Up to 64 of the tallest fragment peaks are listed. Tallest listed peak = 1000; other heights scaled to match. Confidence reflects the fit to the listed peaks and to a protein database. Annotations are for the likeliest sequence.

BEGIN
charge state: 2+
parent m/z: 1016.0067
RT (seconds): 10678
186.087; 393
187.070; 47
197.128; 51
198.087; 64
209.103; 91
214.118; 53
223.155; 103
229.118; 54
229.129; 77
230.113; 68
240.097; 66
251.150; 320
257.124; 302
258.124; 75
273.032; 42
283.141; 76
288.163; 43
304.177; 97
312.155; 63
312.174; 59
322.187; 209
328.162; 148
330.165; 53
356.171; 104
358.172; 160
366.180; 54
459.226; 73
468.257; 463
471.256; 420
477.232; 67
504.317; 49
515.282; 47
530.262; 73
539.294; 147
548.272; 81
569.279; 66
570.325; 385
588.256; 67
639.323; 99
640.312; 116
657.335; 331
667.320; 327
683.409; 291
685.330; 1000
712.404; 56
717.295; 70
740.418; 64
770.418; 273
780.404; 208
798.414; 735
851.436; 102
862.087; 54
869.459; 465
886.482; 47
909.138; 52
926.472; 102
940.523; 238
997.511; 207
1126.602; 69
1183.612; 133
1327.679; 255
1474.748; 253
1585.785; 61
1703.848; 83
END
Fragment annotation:
y4+	358.17
y5+ +L	471.26
y6+ +V	570.33
y7+ +L	683.41
y9+ +AW	940.52
y10+ +W	1126.60
y13+ +GSG	1327.68
y14+ +F	1474.75
y16+ +TQ	1703.85
b2+ +NA	186.09
b3+ +A	257.12
b4+ +A	328.16
y15-NH3+	1585.79
b3-NH3+	240.10
a3+	229.13
int AAA	214.12
Peptide call: NAAATQFGSGWAWLVLD(-18.01)GGK
ID confidence: very likely
Lower-ranked matches: none close
PTMs: dehydration on D17 | Theoretical neutral mass: 2030.0010 Da | Explained intensity: 31% | Species: Chlorobaculum tepidum | Observed mass: 2029.999 Da

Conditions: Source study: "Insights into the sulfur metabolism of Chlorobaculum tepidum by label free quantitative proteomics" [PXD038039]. Sample from Chlorobaculum tepidum TLS. Recorded for this sample: material: whole cell lysate; time: 40 hours post incubation. Proteolysis was carried out with trypsin. Fragmentation type: HCD.